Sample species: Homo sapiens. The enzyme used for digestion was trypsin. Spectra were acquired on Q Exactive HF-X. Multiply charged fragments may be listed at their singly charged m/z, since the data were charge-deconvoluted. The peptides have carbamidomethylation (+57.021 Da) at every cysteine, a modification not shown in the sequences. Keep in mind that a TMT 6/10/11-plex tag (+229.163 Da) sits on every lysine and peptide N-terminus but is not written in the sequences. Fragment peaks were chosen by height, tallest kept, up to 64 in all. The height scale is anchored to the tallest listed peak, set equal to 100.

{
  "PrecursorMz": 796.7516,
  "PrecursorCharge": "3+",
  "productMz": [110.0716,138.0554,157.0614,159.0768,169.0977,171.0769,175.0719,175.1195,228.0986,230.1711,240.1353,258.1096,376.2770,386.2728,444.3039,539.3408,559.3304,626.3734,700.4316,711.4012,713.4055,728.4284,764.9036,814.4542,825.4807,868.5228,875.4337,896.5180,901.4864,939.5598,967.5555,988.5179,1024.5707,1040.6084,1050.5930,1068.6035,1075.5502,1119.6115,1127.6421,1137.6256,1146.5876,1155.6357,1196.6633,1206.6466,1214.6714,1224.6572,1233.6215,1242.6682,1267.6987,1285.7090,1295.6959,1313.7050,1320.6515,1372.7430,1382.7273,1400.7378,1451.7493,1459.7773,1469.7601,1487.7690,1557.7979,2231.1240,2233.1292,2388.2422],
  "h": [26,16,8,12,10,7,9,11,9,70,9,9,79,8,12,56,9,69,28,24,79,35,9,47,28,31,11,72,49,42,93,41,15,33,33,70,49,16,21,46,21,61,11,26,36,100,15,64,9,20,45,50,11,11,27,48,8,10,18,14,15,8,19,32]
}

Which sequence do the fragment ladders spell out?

Charge 3+ and m/z 796.7516 put the neutral mass of the precursor at 2387.233 Da.

y series | from C-terminus | start H2O + H+ (19.018):
y1 376.2770: +357.2592 = K(+229.16)
y2 539.3408: +163.0638 = Y
y3 626.3734: +87.0326 = S
y4 713.4055: +87.0321 = S
y5 814.4542: +101.0487 = T
y6 901.4864: +87.0322 = S
y7 988.5179: +87.0315 = S
y8 1075.5502: +87.0323 = S
y9 1146.5876: +71.0374 = A
y10 1233.6215: +87.0339 = S
y11 1320.6515: +87.0300 = S
MH+ exceeds the last y ion by 1067.59, corresponding to a gap (residues unknown)

The b series is read from the N-terminus and starts from a proton (1.007):
b1 386.2728: +385.2655 = R with the terminal +229.16
b 728.4284: +342.1556 = a gap (residues unknown)
b 825.4807: +97.0523 = P
b 896.5180: +71.0373 = A
b 967.5555: +71.0375 = A
b 1068.6035: +101.0480 = T
b 1155.6357: +87.0322 = S
b 1242.6682: +87.0325 = S
b 1313.7050: +71.0368 = A
b 1400.7378: +87.0328 = S
b 1487.7690: +87.0312 = S

Partial sequence: R{342.1556}PAATSSASSSTSSYK.

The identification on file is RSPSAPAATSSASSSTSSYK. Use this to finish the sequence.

- SPSA: calculated 342.154, observed 342.1556
Calculated mass 2387.233 Da; observed 2387.233 Da.

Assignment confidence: 99%
Annotation: 376.2770 is y1, 539.3408 is y2, 626.3734 is y3, 713.4055 is y4, 814.4542 is y5, 901.4864 is y6, 988.5179 is y7, 1075.5502 is y8, 1146.5876 is y9, 1233.6215 is y10, 1320.6515 is y11, 386.2728 is b1, 728.4284 is b5, 825.4807 is b6, 896.5180 is b7, 967.5555 is b8, 1068.6035 is b9, 1155.6357 is b10, 1242.6682 is b11, 1313.7050 is b12, 1400.7378 is b13, 1487.7690 is b14, 711.4012 is b5-NH3, 1050.5930 is b9-H2O, 1137.6256 is b10-H2O, 1224.6572 is b11-H2O, 1295.6959 is b12-H2O, 1382.7273 is b13-H2O, 1469.7601 is b14-H2O, 700.4316 is a5, 868.5228 is a7, 939.5598 is a8, 1040.6084 is a9, 1127.6421 is a10, 1214.6714 is a11, 1285.7090 is a12, 1372.7430 is a13, 1459.7773 is a14, 2388.2422 is precursor, 157.0614 is int. SS-H2O, 159.0768 is int. SA, 169.0977 is int. AP, 175.0719 is int. SS, 240.1353 is int. APA, 230.1711 is whole tag